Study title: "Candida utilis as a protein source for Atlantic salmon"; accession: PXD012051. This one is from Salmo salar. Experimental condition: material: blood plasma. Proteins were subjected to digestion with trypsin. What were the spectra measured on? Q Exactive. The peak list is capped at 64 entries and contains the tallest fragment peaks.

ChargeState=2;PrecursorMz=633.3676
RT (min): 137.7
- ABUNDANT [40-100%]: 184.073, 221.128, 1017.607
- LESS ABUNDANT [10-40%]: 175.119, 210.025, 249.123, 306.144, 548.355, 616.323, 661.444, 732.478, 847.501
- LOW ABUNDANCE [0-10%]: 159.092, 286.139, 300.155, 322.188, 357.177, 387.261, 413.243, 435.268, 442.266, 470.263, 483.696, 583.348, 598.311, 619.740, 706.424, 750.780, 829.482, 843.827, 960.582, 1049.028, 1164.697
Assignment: TFGLDALLLFR
Posterior probability: 0.99
Formula: C61H96N14O15
Calculated mass: 1264.7180 Da
Mass error: +2.1 ppm
Explained intensity: 67%
Bonds covered: 9 of 10
Protein: Ependymin (EPD, B5XCW9)
Location: 66-76
Organism: Salmo salar
Peak labels:
* 175.119 = y1
* 221.128 = a2
* 249.123 = b2
* 286.139 = internal-GLD
* 300.155 = internal-LDA
* 306.144 = b3
* 322.188 = y2
* 357.177 = internal-GLDA
* 435.268 = y3
* 548.355 = y4
* 661.444 = y5
* 732.478 = y6
* 829.482 = y7-H2O
* 847.501 = y7
* 960.582 = y8
* 1017.607 = y9